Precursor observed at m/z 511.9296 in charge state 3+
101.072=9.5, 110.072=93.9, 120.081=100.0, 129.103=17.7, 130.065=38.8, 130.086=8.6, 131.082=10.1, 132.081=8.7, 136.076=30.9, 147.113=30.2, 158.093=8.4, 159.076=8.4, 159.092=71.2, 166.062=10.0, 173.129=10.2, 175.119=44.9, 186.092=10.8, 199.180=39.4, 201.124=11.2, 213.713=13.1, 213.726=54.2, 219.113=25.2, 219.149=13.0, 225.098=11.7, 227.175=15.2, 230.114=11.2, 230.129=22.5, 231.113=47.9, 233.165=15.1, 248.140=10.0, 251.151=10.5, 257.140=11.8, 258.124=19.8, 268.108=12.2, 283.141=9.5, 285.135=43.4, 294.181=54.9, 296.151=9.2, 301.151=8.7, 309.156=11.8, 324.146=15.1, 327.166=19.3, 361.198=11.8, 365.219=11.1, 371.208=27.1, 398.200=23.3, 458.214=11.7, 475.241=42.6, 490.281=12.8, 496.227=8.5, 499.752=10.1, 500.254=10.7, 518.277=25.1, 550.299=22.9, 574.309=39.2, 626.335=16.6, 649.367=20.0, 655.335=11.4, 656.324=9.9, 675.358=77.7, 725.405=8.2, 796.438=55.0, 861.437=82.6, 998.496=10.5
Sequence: QFLFHWTVNWR
Chance of being right: 99%
Organism: Homo sapiens; Measured neutral mass: 1532.767 Da; Residues the ladder does not order: Q1-F4
Fragment annotation:
  120.081 imm. F
  110.072 imm. H
  861.437 y6
  675.358 y5
  159.092 imm. W
  175.119 y1
  285.135 FH internal
  475.241 y3
  574.309 y4
  371.208 b3-H2O
  518.277 b4-H2O
  258.124 b2-H2O
  324.146 HW internal
  361.198 y2
  257.140 FH-CO internal
  458.214 y3-NH3
  655.335 b5-H2O
  201.124 TV internal
  500.254 y7^2 isotope
  998.496 y7
  173.129 TV-CO internal
  499.752 y7^2
  248.140 a2
  656.324 b5-NH3
  101.072 a1
  296.151 HW-CO internal
  158.093 y1-NH3

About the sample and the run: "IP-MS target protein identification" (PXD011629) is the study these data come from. Sample conditions: material: SDS-PAGE gel band of immunoprecipitate; treatment: immunoprecipitation with monoclonal antibody; extract: antibody pull-down, in-gel digest. The sample was digested using trypsin. MS/MS fragmentation: HCD.